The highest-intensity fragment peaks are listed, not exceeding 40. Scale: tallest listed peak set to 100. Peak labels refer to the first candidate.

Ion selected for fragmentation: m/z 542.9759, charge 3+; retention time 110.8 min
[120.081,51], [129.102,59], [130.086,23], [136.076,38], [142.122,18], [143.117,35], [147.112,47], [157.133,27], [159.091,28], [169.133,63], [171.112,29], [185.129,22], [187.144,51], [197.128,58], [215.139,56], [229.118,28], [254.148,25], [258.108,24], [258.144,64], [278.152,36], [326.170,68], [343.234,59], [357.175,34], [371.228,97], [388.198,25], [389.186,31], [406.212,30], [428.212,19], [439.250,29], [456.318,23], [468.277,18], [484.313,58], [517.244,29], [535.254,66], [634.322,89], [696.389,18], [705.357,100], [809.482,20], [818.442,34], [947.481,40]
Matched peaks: no ion series assigned
Putative peptide: not identified
Neutral mass: 1625.906 Da

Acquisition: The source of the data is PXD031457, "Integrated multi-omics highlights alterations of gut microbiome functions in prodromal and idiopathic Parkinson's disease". Recorded for this sample: organism: human gut metagenome; material: feces. Protease for the digest: trypsin. MS used: Q Exactive HF.